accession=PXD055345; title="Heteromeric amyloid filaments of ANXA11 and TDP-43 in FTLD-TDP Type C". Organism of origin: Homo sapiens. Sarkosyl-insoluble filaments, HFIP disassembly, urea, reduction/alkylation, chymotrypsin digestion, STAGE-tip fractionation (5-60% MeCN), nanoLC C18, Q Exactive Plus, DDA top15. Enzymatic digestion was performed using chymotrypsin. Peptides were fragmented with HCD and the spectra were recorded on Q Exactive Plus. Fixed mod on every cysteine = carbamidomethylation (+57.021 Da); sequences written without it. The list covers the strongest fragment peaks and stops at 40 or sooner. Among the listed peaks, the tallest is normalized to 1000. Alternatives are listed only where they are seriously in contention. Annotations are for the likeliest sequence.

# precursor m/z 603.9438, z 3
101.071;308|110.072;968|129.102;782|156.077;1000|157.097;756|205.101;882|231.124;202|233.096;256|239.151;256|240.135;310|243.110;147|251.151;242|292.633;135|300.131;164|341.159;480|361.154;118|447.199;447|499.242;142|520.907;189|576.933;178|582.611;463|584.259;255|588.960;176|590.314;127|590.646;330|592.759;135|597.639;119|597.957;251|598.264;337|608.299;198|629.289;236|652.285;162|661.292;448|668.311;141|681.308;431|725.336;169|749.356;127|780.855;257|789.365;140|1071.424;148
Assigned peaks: y1 +H at 156.077, y2 +S at 243.110, y3 +G at 300.131, y4 +F at 447.199, y5 +H at 584.259, y5++ at 292.633, y6 +P at 681.308, y6++ at 341.159, y9 +EM[Oxidation]N at 1071.424, y10++ +L at 592.759, y11++ +H at 661.292, y12++ +K at 725.336, y13++ +Q at 789.365, b2 +TM at 233.096, b3 +Q at 361.154, y11-CH4SO++ at 629.289, y11-H2O++ at 652.285, y13-NH3++ at 780.855, b5-H2O at 608.299, a2 at 205.101, precursor-CH4SO+++ at 582.611, precursor-NH3+++ at 598.264, int(HL) at 251.151, imm Q at 101.071, imm H at 110.072
Best hit: TMQKHLEM[Oxidation]NPHFGSH - 99%
Mods: oxidation on M8 | Chemical formula: C77H116N24O23S2 | Theoretical neutral mass: 1808.8087 Da | Error: +0.5 ppm | Explained intensity: 68% | Bonds covered: 11 of 14 | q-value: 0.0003